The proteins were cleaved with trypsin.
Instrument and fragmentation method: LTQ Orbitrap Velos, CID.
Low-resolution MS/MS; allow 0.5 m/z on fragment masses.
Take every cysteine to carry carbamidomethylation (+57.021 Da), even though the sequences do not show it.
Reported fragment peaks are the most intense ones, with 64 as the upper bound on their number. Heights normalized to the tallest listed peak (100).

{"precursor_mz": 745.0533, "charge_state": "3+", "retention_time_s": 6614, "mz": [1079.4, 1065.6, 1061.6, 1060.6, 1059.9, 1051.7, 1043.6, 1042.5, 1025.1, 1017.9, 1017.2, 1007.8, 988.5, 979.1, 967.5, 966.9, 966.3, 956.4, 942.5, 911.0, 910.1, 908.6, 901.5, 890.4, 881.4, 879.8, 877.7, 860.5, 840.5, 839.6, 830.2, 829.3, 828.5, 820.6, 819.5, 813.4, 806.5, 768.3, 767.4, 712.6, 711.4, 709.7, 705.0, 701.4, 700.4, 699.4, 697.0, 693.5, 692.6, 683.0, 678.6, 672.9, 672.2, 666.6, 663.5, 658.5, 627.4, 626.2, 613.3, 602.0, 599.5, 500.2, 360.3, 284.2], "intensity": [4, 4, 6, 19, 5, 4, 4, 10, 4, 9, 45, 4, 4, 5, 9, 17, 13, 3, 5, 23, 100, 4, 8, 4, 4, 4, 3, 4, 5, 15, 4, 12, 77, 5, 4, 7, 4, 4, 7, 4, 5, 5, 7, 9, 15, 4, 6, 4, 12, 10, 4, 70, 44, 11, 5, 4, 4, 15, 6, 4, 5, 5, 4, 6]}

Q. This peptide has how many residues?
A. Peptide length = 19 residues.

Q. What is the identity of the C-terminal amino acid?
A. Residue: arginine (R).

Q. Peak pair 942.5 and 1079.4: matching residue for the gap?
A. The gap comes to 136.9. The residue that fits is histidine (H), residue mass 137.1.

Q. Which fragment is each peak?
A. 500.2 [y4] | 613.3 [y5 +L] | 700.4 [y6 +S] | 813.4 [y7 +L] | 942.5 [y8 +E] | 1079.4 [y9 +H] | 626.2 [y11(2+) +GD] | 683.0 [y12(2+) +L] | 828.5 [y14(2+) +YQ] | 910.1 [y15(2+) +Y] | 1017.2 [y17(2+) +TL] | 1060.6 [y18(2+) +S] | 767.4 [b13(2+)] | 1025.1 [b18(2+)] | 966.3 [y16(2+) or b17-18(2+)] | 701.4 [y6 iso1]

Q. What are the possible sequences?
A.
1. ISTLYYQLGDHELSLSEVR(+10) - 99%

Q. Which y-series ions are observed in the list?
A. y4, y5, y6, y7, y8, y9, y11, y12, y14, y15, y17 and y18.

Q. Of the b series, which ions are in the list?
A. b13 and b18.

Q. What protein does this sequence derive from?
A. DnaJ homolog subfamily C member 3 (DNAJC3, Q13217), residues 228 to 246.